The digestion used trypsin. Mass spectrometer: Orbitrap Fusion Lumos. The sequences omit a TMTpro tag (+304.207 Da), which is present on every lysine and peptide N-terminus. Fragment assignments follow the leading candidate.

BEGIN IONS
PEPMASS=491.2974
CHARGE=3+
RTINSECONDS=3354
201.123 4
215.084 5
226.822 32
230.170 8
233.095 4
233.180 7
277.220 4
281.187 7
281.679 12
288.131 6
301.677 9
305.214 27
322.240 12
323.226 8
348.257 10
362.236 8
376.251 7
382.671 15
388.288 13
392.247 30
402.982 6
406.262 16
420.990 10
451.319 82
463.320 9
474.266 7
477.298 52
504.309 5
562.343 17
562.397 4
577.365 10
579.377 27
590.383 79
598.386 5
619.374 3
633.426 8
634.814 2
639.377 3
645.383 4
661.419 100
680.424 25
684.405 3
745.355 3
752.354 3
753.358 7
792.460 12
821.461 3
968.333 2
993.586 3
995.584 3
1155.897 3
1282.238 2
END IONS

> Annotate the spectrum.
b4: 661.419
y1: 451.319
b3: 590.383
b2: 477.298
whole tag: 305.214
y2: 579.377
y3: 680.424
b1: 406.262
y2-NH3++: 281.679
b5: 792.460
a4: 633.426
internal-MT-H2O: 215.084
internal-MT: 233.095
y6: 995.584

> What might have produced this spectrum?
TALAMTQK (prob. 99%)

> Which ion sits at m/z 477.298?
At m/z 477.298: b2, corresponding to the first 2 residues (TA), charge 1+.

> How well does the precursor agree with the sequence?
The error is -1.5 ppm, given a calculated m/z of 491.2981.

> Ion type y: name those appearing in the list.
y1, y2, y3 and y6.

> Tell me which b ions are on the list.
b1, b2, b3, b4 and b5.